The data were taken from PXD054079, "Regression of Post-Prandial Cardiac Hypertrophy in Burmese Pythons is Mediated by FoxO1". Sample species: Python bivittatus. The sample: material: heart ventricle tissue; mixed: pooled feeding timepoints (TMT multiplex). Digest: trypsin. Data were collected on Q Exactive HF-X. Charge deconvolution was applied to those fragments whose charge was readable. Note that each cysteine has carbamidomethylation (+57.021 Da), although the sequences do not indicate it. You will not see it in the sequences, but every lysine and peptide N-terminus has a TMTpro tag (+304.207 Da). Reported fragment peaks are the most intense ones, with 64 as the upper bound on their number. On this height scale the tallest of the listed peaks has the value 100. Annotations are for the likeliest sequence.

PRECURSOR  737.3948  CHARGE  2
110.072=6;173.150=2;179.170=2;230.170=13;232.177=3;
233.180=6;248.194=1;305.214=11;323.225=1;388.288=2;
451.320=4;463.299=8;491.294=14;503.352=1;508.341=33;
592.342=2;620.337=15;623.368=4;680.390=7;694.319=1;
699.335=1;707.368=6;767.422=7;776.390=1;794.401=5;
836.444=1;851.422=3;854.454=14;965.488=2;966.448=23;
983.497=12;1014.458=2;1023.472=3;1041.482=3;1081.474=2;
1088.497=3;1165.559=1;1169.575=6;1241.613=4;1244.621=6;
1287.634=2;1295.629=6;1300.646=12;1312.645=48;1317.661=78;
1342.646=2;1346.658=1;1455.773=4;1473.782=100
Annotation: 451.320 (y1), 508.341 (y2), 623.368 (y3), 680.390 (y4), 767.422 (y5), 854.454 (y6), 983.497 (y7), 491.294 (b1), 620.337 (b2), 707.368 (b3), 794.401 (b4), 851.422 (b5), 966.448 (b6), 1023.472 (b7), 836.444 (y6-H2O), 965.488 (y7-H2O), 776.390 (b4-H2O), 463.299 (a1), 592.342 (a2), 1473.782 (prec), 305.214 (cleaved tag)
Peptide: WESSGDGK
Confidence: 0.99
Mods: only the fixed ones
Monoisotopic mass: 1472.7757 Da
Precursor error: -0.4 ppm
Matched intensity: 56%
Cleavages seen: 7 of 7
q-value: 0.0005
Taxon: Python bivittatus
Observed mass: 1472.775 Da
Residues whose order the peaks leave open: none